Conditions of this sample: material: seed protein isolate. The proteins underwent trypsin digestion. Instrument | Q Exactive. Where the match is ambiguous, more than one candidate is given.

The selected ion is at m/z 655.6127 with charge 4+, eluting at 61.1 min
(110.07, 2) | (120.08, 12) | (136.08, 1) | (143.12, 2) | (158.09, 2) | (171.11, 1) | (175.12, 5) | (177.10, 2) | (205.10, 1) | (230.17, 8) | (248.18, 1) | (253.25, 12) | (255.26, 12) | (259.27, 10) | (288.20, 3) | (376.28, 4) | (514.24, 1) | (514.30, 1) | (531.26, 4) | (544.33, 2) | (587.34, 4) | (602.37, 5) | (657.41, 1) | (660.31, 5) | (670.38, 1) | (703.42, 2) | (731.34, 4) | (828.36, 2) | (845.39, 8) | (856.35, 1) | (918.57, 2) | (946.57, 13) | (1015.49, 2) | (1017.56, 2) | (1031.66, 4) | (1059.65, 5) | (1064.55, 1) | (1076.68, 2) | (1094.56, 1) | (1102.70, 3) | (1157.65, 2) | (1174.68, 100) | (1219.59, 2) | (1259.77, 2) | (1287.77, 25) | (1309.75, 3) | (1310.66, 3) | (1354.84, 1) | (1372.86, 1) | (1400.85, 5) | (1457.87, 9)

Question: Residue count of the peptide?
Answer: A total of 20 residues.

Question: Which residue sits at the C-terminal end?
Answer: Arginine, R.

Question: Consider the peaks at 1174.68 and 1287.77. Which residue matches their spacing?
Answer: Difference 113.09, in line with leucine or isoleucine (L/I) (residue mass 113.08).

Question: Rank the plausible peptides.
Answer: [+229.1629]-K[+229.1629]ASSNLDLLGFGINAENNQR, firm

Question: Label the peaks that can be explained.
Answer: 120.08 F immonium; 143.12 internal LG-CO; 158.09 y1-NH3; 171.11 internal LG; 175.12 y1; 177.10 internal GF-CO; 205.10 internal GF; 230.17 intact tag; 514.24 y4-NH3; 531.26 y4; 660.31 y5; 731.34 y6; 828.36 y7-NH3; 845.39 y7; 918.57 a5; 946.57 b5; 1015.49 y9; 1031.66 a6; 1059.65 b6; 1157.65 b7-NH3; 1174.68 b7; 1219.59 y11; 1259.77 a8; 1287.77 b8; 1372.86 a9; 1400.85 b9; 1457.87 b10